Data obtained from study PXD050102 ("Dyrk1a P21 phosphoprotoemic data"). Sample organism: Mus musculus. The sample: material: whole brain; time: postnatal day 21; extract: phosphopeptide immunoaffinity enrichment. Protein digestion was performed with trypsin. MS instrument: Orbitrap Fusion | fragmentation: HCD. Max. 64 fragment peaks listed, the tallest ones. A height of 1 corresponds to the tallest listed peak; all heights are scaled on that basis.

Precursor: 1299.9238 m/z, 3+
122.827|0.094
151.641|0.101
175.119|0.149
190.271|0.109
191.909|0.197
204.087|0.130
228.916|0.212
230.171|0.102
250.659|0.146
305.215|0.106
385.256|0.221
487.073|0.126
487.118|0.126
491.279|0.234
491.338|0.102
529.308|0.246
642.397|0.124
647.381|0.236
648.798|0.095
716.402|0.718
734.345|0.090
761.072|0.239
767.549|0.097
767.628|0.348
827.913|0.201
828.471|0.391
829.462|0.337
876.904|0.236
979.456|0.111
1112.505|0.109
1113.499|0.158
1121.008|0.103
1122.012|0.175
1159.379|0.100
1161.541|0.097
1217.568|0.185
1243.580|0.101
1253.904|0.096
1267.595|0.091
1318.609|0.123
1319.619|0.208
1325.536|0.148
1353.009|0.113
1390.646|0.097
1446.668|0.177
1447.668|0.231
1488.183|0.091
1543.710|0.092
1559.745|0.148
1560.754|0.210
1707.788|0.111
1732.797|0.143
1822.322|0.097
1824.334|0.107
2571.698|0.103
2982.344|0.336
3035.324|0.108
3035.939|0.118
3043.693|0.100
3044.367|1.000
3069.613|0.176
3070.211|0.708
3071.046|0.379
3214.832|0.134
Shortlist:
1) [TMTpro]-ARDS[Phospho]PEAGAGLGNGDMGPEGDLGATGGC[Carbamidomethyl]DGELGSPLR	strong, 90%
Modifications: a TMTpro tag on the N-terminus, phosphorylation on S4 and carbamidomethylation on C28
Formula: C148[13C]7H251N46[15N]2O63PS2
Cleavages seen: 14 of 36
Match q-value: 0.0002
Protein's organism: Mus musculus
Order taken from the database: A1-D3, S4-G10, L11-D15, M16-G17, P18-G20, G23-A24, G26-D29, G30-E31, G33-S34, P35-L36
Assigned peaks:
y1+: 175.119
intact tag: 305.215
y3+: 385.256
y5+: 529.308
y6+: 642.397
b3+: 647.381
b10++: 648.798
b4-H3PO4+: 716.402
b15-H3PO4++: 827.913
y8+: 828.471
b15++: 876.904
y20++: 979.456
b20++: 1112.505
b21-H3PO4++: 1121.008
y12+: 1217.568
y13+: 1318.609
y15+: 1446.668
y15+ M+1: 1447.668
y16+: 1559.745
y16+ M+1: 1560.754